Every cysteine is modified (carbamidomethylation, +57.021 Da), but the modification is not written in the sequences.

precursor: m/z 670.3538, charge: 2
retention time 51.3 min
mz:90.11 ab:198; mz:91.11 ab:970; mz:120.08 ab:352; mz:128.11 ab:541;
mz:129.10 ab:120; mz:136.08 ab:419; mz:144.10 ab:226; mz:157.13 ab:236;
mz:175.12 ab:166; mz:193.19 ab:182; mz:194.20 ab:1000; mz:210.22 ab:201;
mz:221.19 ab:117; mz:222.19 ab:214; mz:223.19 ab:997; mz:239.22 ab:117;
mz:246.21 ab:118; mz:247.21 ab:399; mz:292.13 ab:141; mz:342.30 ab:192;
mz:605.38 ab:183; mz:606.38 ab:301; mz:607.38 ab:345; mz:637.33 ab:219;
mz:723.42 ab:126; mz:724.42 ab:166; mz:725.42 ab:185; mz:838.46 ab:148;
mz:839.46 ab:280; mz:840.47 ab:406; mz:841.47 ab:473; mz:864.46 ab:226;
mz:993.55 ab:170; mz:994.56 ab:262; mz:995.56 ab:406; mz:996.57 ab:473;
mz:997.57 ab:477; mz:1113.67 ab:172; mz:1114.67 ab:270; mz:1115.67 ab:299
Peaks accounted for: y1+ +R (175.12) | y5+ (637.33) | y7+ +NI (864.46) | a2+ (157.13) | imm(F) (120.08) | imm(Y) (136.08)
Possible identities:
#1 AIYQNISFIDR (low, 50%)

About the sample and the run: Recorded for this sample: organism: mouse cecal microbiota; treatment: 100% U-13C glucose labelling; medium: deoxygenated M9 medium with 0.3 g/L sodium thioglycolate; setting: anaerobic incubation. Digest: trypsin. Instrument: Orbitrap Fusion Lumos (fragmentation by HCD).